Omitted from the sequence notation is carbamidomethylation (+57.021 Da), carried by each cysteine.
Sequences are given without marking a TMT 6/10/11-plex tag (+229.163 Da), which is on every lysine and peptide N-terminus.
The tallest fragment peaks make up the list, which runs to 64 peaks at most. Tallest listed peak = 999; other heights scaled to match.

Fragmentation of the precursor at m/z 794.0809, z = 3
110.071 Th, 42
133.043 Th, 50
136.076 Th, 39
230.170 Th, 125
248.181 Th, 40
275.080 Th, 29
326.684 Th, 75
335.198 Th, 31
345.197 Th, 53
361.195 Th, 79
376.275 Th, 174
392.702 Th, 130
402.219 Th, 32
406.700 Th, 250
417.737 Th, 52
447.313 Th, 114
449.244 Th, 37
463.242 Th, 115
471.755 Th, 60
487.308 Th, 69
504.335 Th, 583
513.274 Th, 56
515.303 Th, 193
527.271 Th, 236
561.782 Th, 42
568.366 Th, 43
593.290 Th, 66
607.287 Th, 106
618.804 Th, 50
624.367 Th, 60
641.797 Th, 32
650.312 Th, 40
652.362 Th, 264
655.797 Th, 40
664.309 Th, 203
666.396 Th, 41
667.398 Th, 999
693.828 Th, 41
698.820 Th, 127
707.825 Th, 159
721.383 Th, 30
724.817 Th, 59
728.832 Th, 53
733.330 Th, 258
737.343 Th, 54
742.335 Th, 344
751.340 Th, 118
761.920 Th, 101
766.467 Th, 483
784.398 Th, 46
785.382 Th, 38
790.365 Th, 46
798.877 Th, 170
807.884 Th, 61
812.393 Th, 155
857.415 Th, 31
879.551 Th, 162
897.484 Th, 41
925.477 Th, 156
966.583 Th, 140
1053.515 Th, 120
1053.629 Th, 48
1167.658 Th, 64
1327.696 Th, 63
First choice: DGIHCLQCNSSLVYGAK - 0.99
Mods: only the fixed ones
Elemental formula: C96[13C]8H168N26[15N]2O31S2
Monoisotopic mass: 2379.2081 Da
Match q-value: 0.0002
Protein: Zona pellucida-binding protein 1 (ZPBP, Q9BS86)
Protein positions: 332-348
Taxon: Homo sapiens
Observed mass: 2379.221 Da
Stretches of unproven order: none
Assigned peaks: 376.28 y(1); 447.31 y(2); 504.34 y(3); 667.40 y(4); 766.47 y(5); 879.55 y(6); 966.58 y(7); 1167.66 y(9); 1327.70 y(10); 345.20 b(1); 402.22 b(2); 515.30 b(3); 652.36 b(4); 326.68 b(4)(2+); 812.39 b(5); 406.70 b(5)(2+); 925.48 b(6); 463.24 b(6)(2+); 527.27 b(7)(2+); 607.29 b(8)(2+); 664.31 b(9)(2+); 707.83 b(10)(2+); 751.34 b(11)(2+); 807.88 b(12)(2+); 857.42 b(13)(2+); 655.80 b(9)-NH3(2+); 698.82 b(10)-H2O(2+); 742.34 b(11)-H2O(2+); 798.88 b(12)-H2O(2+); 487.31 a(3); 624.37 a(4); 784.40 a(5); 897.48 a(6); 275.08 CN internal; 110.07 immonium H; 133.04 immonium C(cam); 136.08 immonium Y; 230.17 intact tag

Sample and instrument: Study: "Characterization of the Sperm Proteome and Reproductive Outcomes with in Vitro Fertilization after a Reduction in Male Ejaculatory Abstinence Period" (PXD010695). Sampled organism(s): Homo sapiens. Conditions of this sample: material: sperm from semen; clinical group: normal. enzyme=trypsin. Spectra were acquired by HCD fragmentation; the instrument was Orbitrap Fusion.